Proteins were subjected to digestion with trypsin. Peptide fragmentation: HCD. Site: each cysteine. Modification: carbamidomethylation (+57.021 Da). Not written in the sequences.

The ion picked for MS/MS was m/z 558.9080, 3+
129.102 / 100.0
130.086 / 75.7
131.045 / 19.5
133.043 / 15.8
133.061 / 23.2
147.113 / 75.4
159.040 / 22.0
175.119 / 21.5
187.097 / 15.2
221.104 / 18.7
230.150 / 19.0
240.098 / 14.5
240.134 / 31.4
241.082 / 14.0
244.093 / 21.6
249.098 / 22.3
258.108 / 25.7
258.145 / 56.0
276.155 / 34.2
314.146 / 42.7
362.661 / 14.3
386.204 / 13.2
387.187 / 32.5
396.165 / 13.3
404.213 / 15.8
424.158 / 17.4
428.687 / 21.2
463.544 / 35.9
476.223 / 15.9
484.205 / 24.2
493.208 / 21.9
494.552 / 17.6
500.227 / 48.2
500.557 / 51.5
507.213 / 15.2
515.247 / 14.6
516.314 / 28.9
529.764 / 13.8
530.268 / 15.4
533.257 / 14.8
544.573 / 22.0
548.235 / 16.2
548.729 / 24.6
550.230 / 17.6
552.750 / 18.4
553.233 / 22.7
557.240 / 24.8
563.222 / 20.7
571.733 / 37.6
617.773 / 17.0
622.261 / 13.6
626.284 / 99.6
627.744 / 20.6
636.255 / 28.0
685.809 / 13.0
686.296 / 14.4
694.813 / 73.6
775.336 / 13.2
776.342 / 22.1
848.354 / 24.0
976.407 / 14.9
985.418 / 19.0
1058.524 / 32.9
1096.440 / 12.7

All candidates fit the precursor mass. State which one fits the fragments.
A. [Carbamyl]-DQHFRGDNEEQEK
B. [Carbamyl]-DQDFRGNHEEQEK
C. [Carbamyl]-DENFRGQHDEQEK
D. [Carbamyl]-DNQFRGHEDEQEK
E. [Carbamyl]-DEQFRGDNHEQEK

The answer is A. Matched b and y ions stand at 13 for A, 9 for B, 7 for C, 7 for D and 8 for E.

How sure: very high, 99%
Explained peaks:
mz,ion
129.10,y(1)-H2O+
130.09,y(1)-NH3+
131.05,a(1)+
147.11,y(1)+
159.04,b(1)+
240.10,int(EQ-H2O)
244.09,int(NE)
258.11,int(EQ)
258.15,y(2)-H2O+
276.16,y(2)+
386.20,y(3)-H2O+
387.19,y(3)-NH3+
396.17,a(3)+
404.21,y(3)+
424.16,b(3)+
463.54,y(11)+++
476.22,int(FRGD)
507.21,b(8)++
515.25,y(4)-H2O+
533.26,y(4)+
552.75,y(9)++
553.23,prec-NH3+++
563.22,b(9)-NH3++
571.73,b(9)++
617.77,y(10)-NH3++
626.28,y(10)++
627.74,b(10)-NH3++
636.26,b(10)++
685.81,y(11)-H2O++
686.30,y(11)-NH3++
694.81,y(11)++
776.34,y(6)+